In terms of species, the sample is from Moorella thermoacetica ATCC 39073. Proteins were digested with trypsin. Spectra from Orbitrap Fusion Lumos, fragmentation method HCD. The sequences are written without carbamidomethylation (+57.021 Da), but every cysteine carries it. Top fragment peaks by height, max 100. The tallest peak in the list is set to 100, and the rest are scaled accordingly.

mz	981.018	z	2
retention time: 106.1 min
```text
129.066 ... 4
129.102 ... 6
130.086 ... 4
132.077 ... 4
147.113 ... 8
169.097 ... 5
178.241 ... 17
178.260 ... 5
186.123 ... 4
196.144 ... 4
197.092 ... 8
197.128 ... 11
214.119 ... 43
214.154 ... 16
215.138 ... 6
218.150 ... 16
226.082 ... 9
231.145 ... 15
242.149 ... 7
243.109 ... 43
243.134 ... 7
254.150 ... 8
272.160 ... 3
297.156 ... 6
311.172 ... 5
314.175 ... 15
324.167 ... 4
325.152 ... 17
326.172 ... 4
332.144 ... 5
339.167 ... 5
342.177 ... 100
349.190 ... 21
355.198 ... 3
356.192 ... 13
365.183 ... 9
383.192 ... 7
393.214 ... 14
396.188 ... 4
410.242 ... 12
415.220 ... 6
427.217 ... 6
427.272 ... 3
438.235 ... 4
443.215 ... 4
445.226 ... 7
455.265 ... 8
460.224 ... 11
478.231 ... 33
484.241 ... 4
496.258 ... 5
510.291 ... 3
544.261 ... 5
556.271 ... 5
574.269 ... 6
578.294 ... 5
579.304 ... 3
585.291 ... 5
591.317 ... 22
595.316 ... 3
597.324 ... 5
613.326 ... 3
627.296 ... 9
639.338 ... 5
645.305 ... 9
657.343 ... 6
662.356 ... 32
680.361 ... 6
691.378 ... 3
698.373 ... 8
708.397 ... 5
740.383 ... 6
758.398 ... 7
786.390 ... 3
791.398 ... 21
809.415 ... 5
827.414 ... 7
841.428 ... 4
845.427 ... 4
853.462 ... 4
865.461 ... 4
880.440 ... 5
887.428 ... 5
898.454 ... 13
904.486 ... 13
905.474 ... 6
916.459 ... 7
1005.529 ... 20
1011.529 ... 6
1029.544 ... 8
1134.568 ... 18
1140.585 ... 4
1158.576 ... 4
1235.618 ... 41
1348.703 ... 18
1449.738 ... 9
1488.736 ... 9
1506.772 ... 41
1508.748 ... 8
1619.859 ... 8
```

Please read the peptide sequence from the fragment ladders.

The precursor is at m/z 981.018, its charge is 2+, and its neutral mass is 1960.021 Da.

From a start of water plus a proton (19.018), the y ions read from the C-terminal end:
y1 147.113: +128.095 = K
y2 218.150: +71.037 = A
y3 349.190: +131.040 = M
y4 478.231: +129.041 = E
y5 591.317: +113.086 = L/I
y6 662.356: +71.039 = A
y7 791.398: +129.042 = E
y8 904.486: +113.088 = L/I
y9 1005.529: +101.043 = T
y10 1134.568: +129.039 = E
y11 1235.618: +101.050 = T
y12 1348.703: +113.085 = L/I
y14 1506.772: +158.069 = maybe A + S, or G + T; order not shown
y15 1619.859: +113.087 = L/I
From the last y ion up to MH+: 341.17 = a gap, not read here

Take a proton (1.007) as the start and read the b series from the N-terminus:
b2 214.119: +213.112 = maybe G + R, or N + V; order not shown
b3 342.177: +128.058 = Q
b4 455.265: +113.088 = L/I
b6 613.326: +158.061 = maybe A + S, or G + T; order not shown

These steps get as far as <213.112>QL<158.061>LTETLEALEMAK, leaving the gaps open. Any L could be I.

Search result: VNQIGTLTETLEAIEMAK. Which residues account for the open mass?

VN weighs 213.111, for the gap of 213.112.
GT weighs 158.069, for the gap of 158.061.
Whole peptide: calculated 1960.019 Da, measured 1960.021.

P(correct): 99%
Peak annotations: y(1)-H2O 129.102, y(1)-NH3 130.086, y(1) 147.113, a(2) 186.123, b(2)-NH3 197.092, int. TL-H2O 197.128, b(2) 214.119, int. QI-CO 214.154, int. TL 215.138, y(2) 218.150, int. QI 242.149, int. NQ 243.109, int. LE 243.134, int. IGT-H2O 254.150, int. IGT 272.160, b(3)-H2O 324.167, b(3)-NH3 325.152, int. TET 332.144, b(3) 342.177, y(3) 349.190, int. NQI 356.192, int. TLEA 415.220, b(4)-NH3 438.235, int. EAIE 443.215, b(4) 455.265, y(4)-H2O 460.224, y(4) 478.231, y(5) 591.317, b(6)-H2O 595.316, b(6) 613.326, y(6) 662.356, b(7)-H2O 708.397, y(7) 791.398, y(16)-H2O²⁺ 865.461, y(8) 904.486, y(9) 1005.529, y(10) 1134.568, y(11) 1235.618, y(12) 1348.703, y(14) 1506.772, y(15) 1619.859